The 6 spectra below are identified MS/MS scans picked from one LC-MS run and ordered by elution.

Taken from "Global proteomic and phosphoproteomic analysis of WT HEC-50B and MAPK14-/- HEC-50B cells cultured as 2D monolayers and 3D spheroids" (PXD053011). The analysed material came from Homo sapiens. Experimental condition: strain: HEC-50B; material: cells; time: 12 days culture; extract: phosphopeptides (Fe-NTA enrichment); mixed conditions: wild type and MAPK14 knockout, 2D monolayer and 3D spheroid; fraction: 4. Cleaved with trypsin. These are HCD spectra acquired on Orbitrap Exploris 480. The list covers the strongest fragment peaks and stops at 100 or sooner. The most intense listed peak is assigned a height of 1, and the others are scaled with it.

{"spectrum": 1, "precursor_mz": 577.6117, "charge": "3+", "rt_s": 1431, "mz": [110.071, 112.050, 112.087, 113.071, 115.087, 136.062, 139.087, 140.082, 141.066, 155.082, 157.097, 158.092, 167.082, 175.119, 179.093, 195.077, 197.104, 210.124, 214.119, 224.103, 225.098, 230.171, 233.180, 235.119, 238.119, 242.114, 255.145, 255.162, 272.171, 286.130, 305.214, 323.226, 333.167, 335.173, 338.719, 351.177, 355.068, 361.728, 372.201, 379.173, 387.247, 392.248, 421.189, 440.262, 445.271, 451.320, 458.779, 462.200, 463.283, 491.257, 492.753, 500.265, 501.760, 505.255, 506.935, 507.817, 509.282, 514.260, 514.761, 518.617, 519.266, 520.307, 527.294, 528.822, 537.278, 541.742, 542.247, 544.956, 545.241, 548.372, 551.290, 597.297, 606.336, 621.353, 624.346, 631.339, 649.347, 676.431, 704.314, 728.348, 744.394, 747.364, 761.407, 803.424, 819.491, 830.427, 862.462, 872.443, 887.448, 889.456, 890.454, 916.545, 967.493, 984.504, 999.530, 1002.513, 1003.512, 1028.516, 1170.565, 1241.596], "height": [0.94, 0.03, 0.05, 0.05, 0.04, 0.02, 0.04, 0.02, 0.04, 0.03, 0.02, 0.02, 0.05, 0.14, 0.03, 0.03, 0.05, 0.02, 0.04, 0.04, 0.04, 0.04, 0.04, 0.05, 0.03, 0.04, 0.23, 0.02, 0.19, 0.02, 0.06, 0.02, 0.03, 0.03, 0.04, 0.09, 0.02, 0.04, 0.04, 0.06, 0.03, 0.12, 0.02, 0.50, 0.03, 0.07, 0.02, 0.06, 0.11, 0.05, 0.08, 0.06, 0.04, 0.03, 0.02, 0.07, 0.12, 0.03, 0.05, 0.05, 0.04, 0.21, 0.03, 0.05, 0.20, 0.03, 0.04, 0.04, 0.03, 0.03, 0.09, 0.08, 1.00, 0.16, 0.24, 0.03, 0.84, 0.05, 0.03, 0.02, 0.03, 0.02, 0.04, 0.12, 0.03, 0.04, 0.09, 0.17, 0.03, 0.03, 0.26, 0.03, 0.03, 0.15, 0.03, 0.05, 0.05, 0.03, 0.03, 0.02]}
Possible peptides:
- (+304.21)-SAGEPGSHPS(+79.97)PAPR	95%
Modifications: a TMTpro tag on the N-terminus and phosphorylation on S10
Calculated monoisotopic mass: 1729.8110 Da
Taxon: Homo sapiens
Cleavage: one end was not made by the enzyme
Order not shown by the fragments: P5-G6, P9-S10, P11-A12
Fragment assignments:
  110.07 immonium H
  112.09 immonium R-NH3
  155.08 PG internal
  158.09 y1-NH3
  175.12 y1
  197.10 SH-CO internal
  224.10 PGS-H2O internal
  225.10 SH internal
  235.12 HP internal
  242.11 PGS internal
  255.15 y2-NH3
  272.17 y2
  305.21 whole tag
  372.20 y7-H3PO4++
  379.17 PGSH internal
  392.25 b1
  421.19 y7++
  440.26 y4
  445.27 b2-H2O
  463.28 b2
  492.75 y10-H3PO4++
  505.26 b8-H2O++
  509.28 y5-H3PO4
  514.26 b8++
  520.31 b3
  541.74 y10++
  544.96 precursor-H3PO4+++
  597.30 b10-H3PO4++
  606.34 y6-H3PO4
  621.35 a4
  631.34 b4-H2O
  649.35 b4
  704.31 y6
  803.42 b6
  830.43 y8-H3PO4
  862.46 a7
  872.44 b7-H2O
  887.45 y9-H3PO4
  890.45 b7
  984.50 y10-H3PO4
  1170.57 y12-H3PO4
  1241.60 y13-H3PO4

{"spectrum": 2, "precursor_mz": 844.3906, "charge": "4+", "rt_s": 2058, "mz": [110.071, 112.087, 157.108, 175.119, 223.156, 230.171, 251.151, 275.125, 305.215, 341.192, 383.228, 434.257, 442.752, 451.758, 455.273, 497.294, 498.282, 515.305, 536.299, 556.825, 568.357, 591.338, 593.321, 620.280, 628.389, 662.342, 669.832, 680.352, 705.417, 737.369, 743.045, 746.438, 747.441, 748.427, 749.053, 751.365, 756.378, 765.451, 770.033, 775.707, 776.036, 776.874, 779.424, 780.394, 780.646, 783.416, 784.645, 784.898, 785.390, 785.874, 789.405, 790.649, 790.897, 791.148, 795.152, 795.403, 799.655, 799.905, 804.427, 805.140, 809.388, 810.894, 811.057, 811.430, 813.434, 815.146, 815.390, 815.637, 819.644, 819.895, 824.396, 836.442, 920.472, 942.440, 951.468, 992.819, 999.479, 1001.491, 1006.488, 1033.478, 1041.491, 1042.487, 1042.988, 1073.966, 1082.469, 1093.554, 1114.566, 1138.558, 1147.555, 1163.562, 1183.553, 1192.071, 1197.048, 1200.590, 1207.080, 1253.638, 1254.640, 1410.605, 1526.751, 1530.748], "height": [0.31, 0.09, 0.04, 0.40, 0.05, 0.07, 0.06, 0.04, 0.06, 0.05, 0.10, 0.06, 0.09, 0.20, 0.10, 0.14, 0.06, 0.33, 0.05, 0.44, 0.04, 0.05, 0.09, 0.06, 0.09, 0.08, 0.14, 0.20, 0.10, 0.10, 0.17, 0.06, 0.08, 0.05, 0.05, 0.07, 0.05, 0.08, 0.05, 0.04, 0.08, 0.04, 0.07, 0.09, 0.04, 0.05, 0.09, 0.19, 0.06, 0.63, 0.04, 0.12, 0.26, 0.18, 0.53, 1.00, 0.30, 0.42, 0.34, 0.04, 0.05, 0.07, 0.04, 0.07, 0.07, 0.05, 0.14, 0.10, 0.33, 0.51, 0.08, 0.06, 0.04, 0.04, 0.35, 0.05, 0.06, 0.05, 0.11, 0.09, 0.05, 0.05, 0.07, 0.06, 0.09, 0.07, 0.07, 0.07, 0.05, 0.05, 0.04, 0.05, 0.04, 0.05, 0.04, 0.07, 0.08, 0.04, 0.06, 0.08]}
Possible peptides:
- (+304.21)-SGSGSVGN(+0.98)GS(+79.97)SRYSPSQNS(+79.97)PIHHIPSRR isolated at M+1	85%
Modifications: a TMTpro tag on the N-terminus, deamidation on N8, phosphorylation on S10 and phosphorylation on S19
Calculated monoisotopic mass: 3372.5323 Da
Taxon: Homo sapiens
Order not shown by the fragments: S1-S3, G9-S19, P20-I21, P25-R27
Fragment assignments:
  110.07 immonium H
  112.09 immonium R-NH3
  157.11 y1-H2O
  175.12 y1
  305.22 whole tag
  341.19 PSR internal
  383.23 y6++
  442.75 y7-H2O++
  451.76 y7++
  497.29 y4-H2O
  498.28 y4-NH3
  515.31 y4
  536.30 b3
  556.83 y9++
  591.34 y10-H3PO4++
  593.32 b4
  628.39 y5
  662.34 b5-H2O
  680.35 b5
  747.44 y6-H2O
  748.43 y6-NH3
  765.45 y6
  779.42 b6
  785.87 b14-H3PO4++
  804.43 y14-H3PO4++
  819.64 precursor-H3PO4++++
  819.90 precursor-H3PO4++++ iso1
  836.44 b7
  951.47 b8
  1082.47 b19-H3PO4++

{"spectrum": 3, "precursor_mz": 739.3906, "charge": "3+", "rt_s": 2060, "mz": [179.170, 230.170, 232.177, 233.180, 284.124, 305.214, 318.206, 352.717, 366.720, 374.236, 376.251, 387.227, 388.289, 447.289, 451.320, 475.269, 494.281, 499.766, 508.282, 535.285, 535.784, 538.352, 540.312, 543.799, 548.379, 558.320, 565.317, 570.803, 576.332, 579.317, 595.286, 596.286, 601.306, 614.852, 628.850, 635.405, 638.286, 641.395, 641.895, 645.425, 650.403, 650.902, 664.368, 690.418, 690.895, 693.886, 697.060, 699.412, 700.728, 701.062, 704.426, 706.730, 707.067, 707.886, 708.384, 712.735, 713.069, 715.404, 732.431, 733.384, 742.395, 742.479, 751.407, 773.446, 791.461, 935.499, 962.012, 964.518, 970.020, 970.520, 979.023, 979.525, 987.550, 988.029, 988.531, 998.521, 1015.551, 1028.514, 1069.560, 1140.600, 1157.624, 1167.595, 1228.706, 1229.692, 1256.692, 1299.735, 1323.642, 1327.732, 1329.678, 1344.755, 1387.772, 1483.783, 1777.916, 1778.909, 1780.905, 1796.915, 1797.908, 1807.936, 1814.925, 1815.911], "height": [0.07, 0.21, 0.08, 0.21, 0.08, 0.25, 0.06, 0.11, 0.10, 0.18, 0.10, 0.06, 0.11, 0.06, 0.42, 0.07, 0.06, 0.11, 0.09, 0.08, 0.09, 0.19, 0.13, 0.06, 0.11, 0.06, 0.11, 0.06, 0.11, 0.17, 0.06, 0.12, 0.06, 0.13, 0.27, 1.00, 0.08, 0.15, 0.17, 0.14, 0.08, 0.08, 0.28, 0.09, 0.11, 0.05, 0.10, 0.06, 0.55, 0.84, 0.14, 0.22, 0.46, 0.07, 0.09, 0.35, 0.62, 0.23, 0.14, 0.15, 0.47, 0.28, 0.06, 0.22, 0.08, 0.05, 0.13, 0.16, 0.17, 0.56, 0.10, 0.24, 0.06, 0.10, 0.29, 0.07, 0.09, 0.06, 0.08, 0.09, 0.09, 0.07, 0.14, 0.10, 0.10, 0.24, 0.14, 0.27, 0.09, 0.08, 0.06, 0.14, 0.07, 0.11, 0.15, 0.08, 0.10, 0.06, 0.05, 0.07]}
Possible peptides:
- (+304.21)-AAERPGEAAVASS(+79.97)PSK(+304.21)	99%
Modifications: a TMTpro tag on the N-terminus, phosphorylation on S13 and a TMTpro tag on K16
Calculated monoisotopic mass: 2215.1495 Da
Taxon: Homo sapiens
Cleavage: one end was not made by the enzyme
Order not shown by the fragments: P5-E7
Fragment assignments:
  284.12 PGE internal
  305.21 whole tag
  318.21 y3++
  352.72 y4-H3PO4++
  366.72 b4++
  376.25 b1
  447.29 b2
  451.32 y1
  499.77 b7-NH3++
  508.28 b7++
  535.29 b8-NH3++
  535.78 b8-NH3++ iso1
  538.35 y2
  543.80 b8++
  558.32 b3-H2O
  570.80 b9-NH3++
  576.33 b3
  579.32 b9++
  601.31 y9++
  628.85 b10++
  635.41 y3
  664.37 b11++
  693.89 y12-H3PO4++
  704.43 y4-H3PO4
  706.73 precursor-H3PO4+++
  707.07 precursor-H3PO4+++ iso1
  707.89 b12++
  708.38 b12++ iso1
  715.40 b4-NH3
  732.43 b4
  733.38 precursor-H2O+++
  742.40 b13-H3PO4++
  791.46 y5-H3PO4
  987.55 a7
  998.52 b7-NH3
  1015.55 b7
  1069.56 b8-NH3
  1140.60 b9-NH3
  1157.62 b9
  1228.71 a10
  1256.69 b10
  1299.74 a11
  1327.73 b11
  1483.78 b13-H3PO4

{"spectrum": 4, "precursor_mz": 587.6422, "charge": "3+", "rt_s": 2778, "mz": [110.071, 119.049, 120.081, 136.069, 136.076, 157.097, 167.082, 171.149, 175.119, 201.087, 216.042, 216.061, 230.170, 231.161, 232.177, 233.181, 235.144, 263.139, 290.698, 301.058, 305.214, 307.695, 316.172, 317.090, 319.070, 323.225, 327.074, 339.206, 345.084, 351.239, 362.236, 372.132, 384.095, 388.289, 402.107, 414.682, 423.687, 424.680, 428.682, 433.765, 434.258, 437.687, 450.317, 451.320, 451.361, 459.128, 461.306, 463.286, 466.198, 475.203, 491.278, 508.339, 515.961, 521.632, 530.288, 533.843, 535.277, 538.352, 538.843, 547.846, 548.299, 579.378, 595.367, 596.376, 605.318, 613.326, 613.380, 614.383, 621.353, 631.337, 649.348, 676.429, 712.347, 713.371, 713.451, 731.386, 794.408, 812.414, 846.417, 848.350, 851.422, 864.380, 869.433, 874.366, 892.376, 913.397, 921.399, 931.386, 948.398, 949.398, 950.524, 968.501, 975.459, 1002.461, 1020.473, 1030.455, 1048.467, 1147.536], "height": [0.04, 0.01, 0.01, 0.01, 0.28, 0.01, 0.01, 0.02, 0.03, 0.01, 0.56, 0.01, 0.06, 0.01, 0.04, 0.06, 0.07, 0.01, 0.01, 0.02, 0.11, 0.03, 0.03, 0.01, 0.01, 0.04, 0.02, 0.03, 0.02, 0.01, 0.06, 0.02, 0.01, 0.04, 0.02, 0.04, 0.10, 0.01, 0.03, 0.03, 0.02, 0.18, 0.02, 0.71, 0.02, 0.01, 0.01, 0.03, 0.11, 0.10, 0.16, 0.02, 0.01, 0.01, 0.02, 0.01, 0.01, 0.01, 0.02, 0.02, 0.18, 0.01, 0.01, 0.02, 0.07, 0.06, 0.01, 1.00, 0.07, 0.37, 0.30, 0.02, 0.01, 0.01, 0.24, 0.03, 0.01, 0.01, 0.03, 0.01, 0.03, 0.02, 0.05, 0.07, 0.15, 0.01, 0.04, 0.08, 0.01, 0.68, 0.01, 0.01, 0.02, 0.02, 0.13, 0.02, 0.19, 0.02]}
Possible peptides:
- (+304.21)-GEGTY(+79.97)GVVYK(+304.21)	95%
Modifications: a TMTpro tag on the N-terminus, phosphorylation on Y5 and a TMTpro tag on K10
Calculated monoisotopic mass: 1759.9043 Da
Cleavage: one end was not made by the enzyme
Order not shown by the fragments: none
Fragment assignments:
  136.08 immonium Y
  157.10 GV internal
  216.04 immonium Y(ph)
  235.14 VY-CO internal
  263.14 VY internal
  301.06 Y(+79.97)G internal
  305.21 whole tag
  307.70 y2++
  317.09 TY(+79.97)-CO internal
  327.07 TY(+79.97)-H2O internal
  345.08 TY(+79.97) internal
  362.24 b1
  384.10 GTY(+79.97)-H2O internal
  402.11 GTY(+79.97) internal
  451.32 y1
  459.13 GTY(+79.97)G internal
  463.29 a2
  491.28 b2
  530.29 b3-H2O
  548.30 b3
  596.38 y2-H2O
  614.38 y2
  621.35 a4
  631.34 b4-H2O
  649.35 b4
  713.45 y3
  864.38 a5
  874.37 b5-H2O
  892.38 b5
  921.40 a6
  931.39 b6-H2O
  949.40 b6
  1020.47 a7
  1030.46 b7-H2O
  1048.47 b7
  1147.54 b8

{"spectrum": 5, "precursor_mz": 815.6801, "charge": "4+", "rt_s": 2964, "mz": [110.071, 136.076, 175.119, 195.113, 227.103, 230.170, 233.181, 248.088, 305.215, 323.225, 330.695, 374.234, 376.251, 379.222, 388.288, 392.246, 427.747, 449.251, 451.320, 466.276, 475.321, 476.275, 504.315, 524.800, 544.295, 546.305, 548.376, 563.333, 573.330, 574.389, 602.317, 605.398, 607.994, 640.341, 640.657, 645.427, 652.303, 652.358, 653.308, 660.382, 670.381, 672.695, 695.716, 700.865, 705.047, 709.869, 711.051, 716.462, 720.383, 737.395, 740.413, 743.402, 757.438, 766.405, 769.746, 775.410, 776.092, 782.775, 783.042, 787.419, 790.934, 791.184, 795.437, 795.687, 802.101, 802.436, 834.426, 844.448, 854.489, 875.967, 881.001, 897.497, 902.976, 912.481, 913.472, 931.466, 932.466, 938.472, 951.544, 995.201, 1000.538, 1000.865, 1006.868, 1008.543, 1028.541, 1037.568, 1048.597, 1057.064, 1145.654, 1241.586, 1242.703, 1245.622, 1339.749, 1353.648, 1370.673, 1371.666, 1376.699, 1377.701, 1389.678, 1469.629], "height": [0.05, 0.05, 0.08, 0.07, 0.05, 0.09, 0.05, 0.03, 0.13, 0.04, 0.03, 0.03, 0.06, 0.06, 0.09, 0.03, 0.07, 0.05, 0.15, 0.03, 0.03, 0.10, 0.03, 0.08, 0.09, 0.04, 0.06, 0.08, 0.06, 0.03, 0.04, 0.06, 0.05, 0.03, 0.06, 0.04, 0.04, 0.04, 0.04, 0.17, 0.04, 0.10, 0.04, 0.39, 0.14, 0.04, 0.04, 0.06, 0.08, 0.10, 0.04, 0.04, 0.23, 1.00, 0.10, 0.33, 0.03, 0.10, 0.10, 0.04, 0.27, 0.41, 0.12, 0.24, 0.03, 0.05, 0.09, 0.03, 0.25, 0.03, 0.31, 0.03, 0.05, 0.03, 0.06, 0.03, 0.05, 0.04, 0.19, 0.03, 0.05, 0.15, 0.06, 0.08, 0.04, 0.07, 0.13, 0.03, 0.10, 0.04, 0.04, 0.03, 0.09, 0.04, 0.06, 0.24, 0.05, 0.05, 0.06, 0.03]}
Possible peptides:
- (+304.21)-SAGAENPRPFS(+79.97)PPRAPPPPPPPPPPPPR isolated at M+1	99%
Modifications: a TMTpro tag on the N-terminus and phosphorylation on S11
Calculated monoisotopic mass: 3257.6824 Da
Taxon: Homo sapiens
Order not shown by the fragments: A2-E5, P7-R8, P9-S11, P12-A15
Fragment assignments:
  175.12 y1
  305.22 whole tag
  330.70 y6++
  379.22 y7++
  392.25 b1
  427.75 y8++
  449.25 y4-NH3
  466.28 y4
  476.28 y9++
  524.80 y10++
  544.30 b8++
  546.31 y5-NH3
  563.33 y5
  573.33 y11++
  640.66 b15+++
  660.38 y6
  670.38 y13++
  700.87 b11-H3PO4++
  720.38 b5
  740.41 y7-NH3
  757.44 y7
  790.93 precursor-H3PO4++++
  791.18 precursor-H3PO4++++ iso1
  834.43 b6
  854.49 y8
  875.97 b14-H3PO4++
  881.00 y17++
  913.47 b7-H2O
  951.54 y9
  1008.54 b17-H3PO4++
  1037.57 y20-H3PO4++
  1048.60 y10
  1057.06 b18-H3PO4++
  1145.65 y11
  1242.70 y12
  1339.75 y13

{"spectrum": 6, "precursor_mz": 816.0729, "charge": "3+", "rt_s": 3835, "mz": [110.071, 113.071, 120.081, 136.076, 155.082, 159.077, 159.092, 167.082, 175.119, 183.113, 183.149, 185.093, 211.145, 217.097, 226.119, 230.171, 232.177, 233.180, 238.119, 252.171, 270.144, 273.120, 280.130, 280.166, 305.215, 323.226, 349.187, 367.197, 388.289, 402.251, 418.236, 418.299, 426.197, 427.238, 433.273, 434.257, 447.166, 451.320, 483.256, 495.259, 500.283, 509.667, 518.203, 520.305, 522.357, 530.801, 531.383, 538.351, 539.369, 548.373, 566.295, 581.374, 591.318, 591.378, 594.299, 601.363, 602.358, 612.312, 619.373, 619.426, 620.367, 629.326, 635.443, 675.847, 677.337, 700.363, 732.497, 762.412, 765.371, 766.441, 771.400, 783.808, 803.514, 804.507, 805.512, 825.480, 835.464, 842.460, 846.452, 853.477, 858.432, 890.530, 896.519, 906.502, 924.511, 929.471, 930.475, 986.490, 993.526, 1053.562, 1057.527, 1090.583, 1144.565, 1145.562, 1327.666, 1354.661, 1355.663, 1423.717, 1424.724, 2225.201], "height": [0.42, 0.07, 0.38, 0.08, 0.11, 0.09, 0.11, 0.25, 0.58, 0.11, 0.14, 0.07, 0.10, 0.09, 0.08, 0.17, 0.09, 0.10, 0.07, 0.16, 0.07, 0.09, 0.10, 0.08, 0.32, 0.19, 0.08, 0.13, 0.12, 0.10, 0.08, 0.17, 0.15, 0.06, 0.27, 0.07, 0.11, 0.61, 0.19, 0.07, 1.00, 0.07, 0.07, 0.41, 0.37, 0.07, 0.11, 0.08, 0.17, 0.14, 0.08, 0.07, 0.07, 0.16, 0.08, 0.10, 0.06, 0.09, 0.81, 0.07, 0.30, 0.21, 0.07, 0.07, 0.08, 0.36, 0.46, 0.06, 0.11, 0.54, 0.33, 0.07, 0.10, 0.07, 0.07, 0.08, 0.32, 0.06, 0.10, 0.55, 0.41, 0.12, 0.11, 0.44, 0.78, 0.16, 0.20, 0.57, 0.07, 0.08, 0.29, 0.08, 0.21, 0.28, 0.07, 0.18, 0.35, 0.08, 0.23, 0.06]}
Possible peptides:
- (+304.21)-QSVFSAPS(+79.97)LSAGASAAEPLDR isolated at M+1	90%
- (+304.21)-QSVFSAPSLS(+79.97)AGASAAEPLDR isolated at M+1	10%
Positional isomers that this scan does not fully resolve.
Modifications: a TMTpro tag on the N-terminus and phosphorylation on S8
Calculated monoisotopic mass: 2444.1909 Da
Taxon: Homo sapiens
Order not shown by the fragments: P7-L9, P18-D20
Fragment assignments (first sequence):
  120.08 immonium F
  159.08 SA internal
  175.12 y1
  183.15 PL-CO internal
  211.15 PL internal
  273.12 y2-NH3
  305.22 whole tag
  433.27 b1
  483.26 y4-NH3
  500.28 y4
  520.31 b2
  591.38 a3
  601.36 b3-H2O
  619.37 b3
  629.33 y5
  700.36 y6
  766.44 b4
  771.40 y7
  825.48 a5
  835.46 b5-H2O
  853.48 b5
  858.43 y8
  896.52 a6
  906.50 b6-H2O
  924.51 b6
  929.47 y9
  930.48 y9 iso1
  986.49 y10
  1057.53 y11
  1090.58 b8-H3PO4
  1144.57 y12
  1145.56 y12 iso1
  1423.72 y15-H3PO4
  1424.72 y15-H3PO4 iso1